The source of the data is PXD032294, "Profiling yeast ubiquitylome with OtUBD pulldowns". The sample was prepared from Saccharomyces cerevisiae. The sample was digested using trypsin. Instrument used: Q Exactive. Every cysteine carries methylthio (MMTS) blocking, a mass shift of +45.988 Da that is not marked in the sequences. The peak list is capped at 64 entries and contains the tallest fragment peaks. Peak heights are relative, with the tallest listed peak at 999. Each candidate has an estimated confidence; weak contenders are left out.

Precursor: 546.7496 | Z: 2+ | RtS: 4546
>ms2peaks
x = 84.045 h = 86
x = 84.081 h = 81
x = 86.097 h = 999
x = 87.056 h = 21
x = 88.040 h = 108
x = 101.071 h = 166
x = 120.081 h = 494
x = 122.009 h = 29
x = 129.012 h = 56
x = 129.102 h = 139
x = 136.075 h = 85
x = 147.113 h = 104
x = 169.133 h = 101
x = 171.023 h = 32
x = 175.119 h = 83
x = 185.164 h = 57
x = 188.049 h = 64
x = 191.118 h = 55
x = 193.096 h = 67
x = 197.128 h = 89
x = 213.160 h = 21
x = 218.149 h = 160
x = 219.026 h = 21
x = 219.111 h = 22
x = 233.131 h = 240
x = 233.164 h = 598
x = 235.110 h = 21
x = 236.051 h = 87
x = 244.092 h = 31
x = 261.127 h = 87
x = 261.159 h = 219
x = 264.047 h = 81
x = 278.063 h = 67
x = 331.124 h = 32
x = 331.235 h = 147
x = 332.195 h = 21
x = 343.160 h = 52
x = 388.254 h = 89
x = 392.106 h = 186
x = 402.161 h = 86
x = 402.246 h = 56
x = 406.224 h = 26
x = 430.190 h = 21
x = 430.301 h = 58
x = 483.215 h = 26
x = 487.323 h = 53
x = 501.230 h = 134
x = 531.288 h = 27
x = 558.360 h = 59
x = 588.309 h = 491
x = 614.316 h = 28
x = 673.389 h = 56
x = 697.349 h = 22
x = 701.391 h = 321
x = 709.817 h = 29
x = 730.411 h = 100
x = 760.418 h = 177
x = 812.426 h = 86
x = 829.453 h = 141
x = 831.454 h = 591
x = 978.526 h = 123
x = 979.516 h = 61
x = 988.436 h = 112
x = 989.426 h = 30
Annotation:
- immonium E-H2O, 84.05
- immonium L/I, 86.10
- a1, 87.06
- immonium Q, 101.07
- y1, 175.12
- a2, 236.05
- b2, 264.05
- b3, 392.11
- y3, 402.25
- y7-H2O++, 406.22
- y4, 531.29
- y5, 588.31
- y6, 701.39
- y7-NH3, 812.43
- y7, 829.45
Proposed peptides:
  NCQIGENIR (confidence 99%)
Molecular formula: C42H73N15O15S2; Calculated monoisotopic mass: 1091.4852 Da; Precursor error: -0.5 ppm; Intensity explained: 36%; Bonds covered: 6 of 8; Taxon: Saccharomyces cerevisiae; Residues whose order the peaks leave open: N1-C2, N7-I8